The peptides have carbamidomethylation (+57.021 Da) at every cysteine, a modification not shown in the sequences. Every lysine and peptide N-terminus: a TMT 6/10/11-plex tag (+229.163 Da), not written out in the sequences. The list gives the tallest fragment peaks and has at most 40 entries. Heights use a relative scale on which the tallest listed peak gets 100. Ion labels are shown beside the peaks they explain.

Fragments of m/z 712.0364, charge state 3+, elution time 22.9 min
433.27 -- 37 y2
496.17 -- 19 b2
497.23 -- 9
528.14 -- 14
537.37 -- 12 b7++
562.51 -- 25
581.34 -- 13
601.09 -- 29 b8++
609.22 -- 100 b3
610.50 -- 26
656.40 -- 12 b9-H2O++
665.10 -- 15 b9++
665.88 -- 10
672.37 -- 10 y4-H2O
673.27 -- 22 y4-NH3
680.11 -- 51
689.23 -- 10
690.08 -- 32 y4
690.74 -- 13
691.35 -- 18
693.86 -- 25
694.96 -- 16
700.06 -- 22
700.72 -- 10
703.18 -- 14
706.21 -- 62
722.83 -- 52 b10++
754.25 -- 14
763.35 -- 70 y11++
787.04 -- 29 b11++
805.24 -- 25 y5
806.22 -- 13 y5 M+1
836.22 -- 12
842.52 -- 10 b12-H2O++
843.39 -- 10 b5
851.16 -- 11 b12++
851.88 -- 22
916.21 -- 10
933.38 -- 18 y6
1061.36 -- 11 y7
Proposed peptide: EHIPHTEQQDQEGK
Conf.: near certain, 99%
Theoretical neutral mass: 2133.0856 Da
Mass error: +0.8 ppm
Matched intensity: 58%
Bonds covered: 9 of 13
From protein: SPARC-like protein 1 (Sparcl1, P70663)
Protein's organism: Mus musculus
Precursor neutral mass: 2133.087 Da
Order not fixed by the main ion series: E1-H2, P4-H5, T6-E7, G13-K14

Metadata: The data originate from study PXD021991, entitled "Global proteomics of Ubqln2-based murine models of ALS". Organisms in this study: Homo sapiens and Mus musculus. Recorded for this sample: material: hippocampus; tmt channels: Ubqln2 knockout and wild type littermates mixed; method: TMT10-plex SPS-MS3, Orbitrap Fusion; fraction: 5. Protease used: trypsin. Fragmented using CID. Low-resolution MS/MS; allow 0.5 m/z on fragment masses.